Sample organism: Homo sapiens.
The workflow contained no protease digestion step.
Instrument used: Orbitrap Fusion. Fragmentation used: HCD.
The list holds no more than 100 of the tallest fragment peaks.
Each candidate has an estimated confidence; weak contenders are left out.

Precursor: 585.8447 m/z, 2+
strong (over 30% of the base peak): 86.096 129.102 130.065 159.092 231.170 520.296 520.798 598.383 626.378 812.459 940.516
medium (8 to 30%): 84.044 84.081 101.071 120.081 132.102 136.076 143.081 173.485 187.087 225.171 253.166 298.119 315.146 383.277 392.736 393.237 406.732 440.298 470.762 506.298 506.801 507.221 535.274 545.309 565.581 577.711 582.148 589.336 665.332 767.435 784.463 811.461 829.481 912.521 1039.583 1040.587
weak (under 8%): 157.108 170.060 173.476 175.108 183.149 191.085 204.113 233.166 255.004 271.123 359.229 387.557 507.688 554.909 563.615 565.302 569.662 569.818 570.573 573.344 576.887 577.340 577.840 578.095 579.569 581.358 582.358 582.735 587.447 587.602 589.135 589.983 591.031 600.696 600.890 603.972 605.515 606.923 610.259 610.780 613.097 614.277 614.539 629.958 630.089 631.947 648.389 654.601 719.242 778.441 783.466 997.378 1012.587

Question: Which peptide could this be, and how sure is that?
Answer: RLLGWWQVL
Confidence: 99%

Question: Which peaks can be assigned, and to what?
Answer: y1 132.102 | y2 231.170 | y3 359.229 | y4 545.309 | b3 383.277 | b4 440.298 | b5 626.378 | b6 812.459 | b6++ 406.732 | b7 940.516 | b7++ 470.762 | b8 1039.583 | b8++ 520.296 | b2-NH3 253.166 | a5 598.383 | a6 784.463 | a7 912.521 | Q-NH3 immonium 84.044 | L/I immonium 86.096 | Q immonium 101.071 | W immonium 159.092 | b8++ 13C 520.798

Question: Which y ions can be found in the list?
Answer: y1, y2, y3 and y4.

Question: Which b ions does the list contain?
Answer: b3, b4, b5, b6, b7 and b8.

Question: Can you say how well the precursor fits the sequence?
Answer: theoretical_mz=585.8428; error=+3.3 ppm.